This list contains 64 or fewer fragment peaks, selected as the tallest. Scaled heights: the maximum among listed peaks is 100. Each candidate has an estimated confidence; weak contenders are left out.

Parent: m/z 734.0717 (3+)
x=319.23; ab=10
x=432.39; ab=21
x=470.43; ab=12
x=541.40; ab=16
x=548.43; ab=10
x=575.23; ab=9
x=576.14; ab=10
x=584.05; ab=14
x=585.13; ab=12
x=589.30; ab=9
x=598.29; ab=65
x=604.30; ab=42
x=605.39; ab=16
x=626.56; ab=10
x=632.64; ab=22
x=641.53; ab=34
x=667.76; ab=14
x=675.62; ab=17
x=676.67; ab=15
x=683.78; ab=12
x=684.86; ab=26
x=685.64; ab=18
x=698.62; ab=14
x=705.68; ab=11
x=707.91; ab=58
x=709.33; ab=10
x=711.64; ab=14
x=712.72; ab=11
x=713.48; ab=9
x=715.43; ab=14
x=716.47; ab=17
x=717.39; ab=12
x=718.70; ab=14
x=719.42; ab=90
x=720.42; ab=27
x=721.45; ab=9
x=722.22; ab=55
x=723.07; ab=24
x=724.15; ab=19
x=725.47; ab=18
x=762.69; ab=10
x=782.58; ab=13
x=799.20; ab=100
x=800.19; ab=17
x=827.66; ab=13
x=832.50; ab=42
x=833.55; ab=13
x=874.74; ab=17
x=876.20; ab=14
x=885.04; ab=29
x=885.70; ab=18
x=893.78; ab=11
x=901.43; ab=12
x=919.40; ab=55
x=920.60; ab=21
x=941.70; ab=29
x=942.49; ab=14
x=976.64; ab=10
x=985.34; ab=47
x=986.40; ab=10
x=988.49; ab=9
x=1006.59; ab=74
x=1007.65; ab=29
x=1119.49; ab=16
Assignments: y3 (319.23); y4 (432.39); b4 (470.43); b10^2+ (541.40); b5 or b11^2+ (598.29); y6 (604.30); y6 13C (605.39); b12^2+ (641.53); b6 (711.64); y7 (719.42); y7 13C (720.42); b7 (782.58); b15^2+ (799.20); b16^2+ (827.66); y8 (832.50); y8 13C (833.55); b17^2+ (885.04); y9 (919.40); b18^2+ (941.70); b19^2+ (985.34); y10 (1006.59); y10 13C (1007.65); y11 (1119.49)
Putative IDs:
#1 RAIEKLAVEALSSLDGDLSGR (confidence 99%)
Molecular formula: C93H162N28O33; Theoretical neutral mass: 2199.1859 Da; Mass error: +3.3 ppm; Intensity explained: 55%; Cleavages seen: 13 of 20; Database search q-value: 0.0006; Observed mass: 2199.193 Da; Residues the ladder does not order: R1-E4, K5-L6, V8-A10, G20-R21

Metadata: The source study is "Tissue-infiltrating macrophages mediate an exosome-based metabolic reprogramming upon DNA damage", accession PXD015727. The sample was prepared from Mus musculus. Sample conditions: run type: fraction series; material: bone marrow-derived macrophage conditioned medium; medium: serum-free medium; time: 24 hours culture; extract: SDS-PAGE gel slices, in-gel trypsin digest. Protein digestion was performed with trypsin. Mass spectrometer: LTQ Orbitrap. Fragment m/z values are accurate only to about 0.5.